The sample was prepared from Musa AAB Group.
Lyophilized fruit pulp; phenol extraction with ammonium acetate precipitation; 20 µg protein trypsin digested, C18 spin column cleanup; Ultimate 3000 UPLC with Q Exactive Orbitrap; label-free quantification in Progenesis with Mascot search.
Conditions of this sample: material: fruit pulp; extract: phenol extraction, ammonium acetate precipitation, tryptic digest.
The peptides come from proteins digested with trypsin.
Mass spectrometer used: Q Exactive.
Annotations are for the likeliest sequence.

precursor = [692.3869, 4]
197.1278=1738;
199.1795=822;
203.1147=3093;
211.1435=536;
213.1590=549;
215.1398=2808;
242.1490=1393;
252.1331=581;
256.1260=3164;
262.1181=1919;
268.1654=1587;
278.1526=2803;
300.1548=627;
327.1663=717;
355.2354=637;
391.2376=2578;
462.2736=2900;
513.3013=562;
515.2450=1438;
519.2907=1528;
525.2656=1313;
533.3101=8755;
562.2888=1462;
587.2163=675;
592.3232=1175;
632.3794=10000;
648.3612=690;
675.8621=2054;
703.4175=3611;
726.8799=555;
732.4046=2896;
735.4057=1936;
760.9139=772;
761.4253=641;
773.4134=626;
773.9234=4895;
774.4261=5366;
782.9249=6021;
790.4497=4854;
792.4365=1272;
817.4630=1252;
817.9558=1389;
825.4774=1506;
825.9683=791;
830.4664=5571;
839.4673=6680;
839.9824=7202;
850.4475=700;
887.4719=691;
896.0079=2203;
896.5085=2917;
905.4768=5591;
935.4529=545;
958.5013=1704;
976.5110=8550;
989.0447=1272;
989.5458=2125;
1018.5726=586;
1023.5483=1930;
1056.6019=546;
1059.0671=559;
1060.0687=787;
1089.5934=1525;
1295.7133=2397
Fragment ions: 197.1278: b2-18 | 211.1435: internal-IP | 213.1590: internal-LV | 215.1398: b2 | 242.1490: internal-AVA | 268.1654: b3-18 | 278.1526: y2 | 300.1548: internal-IAD | 355.2354: internal-VAAL | 391.2376: y3 | 462.2736: y4 | 533.3101: y5 | 562.2888: b5 | 632.3794: y6 | 648.3612: b11^2+ | 703.4175: y7 | 732.4046: b13^2+ | 773.4134: y8-17 | 773.9234: b14-18^2+ | 774.4261: b7 | 782.9249: b14^2+ | 790.4497: y8 | 830.4664: b24^3+ | 839.4673: b15^2+ | 887.4719: y9-18 | 896.0079: b16^2+ | 896.5085: b16^2+ 13C | 905.4768: y9 | 958.5013: y10-18 | 976.5110: y10 | 989.0447: b18^2+ | 989.5458: b18^2+ 13C | 1023.5483: b19-18^2+ | 1059.0671: b20-18^2+ | 1089.5934: y11 | 1295.7133: b11
Proposed peptides:
- LTAFELVHDRIPATLIADSAVAALMK	99%
Calculated monoisotopic mass: 2765.5150 Da
Matched intensity: 74%
Cleavages seen: 16 of 25
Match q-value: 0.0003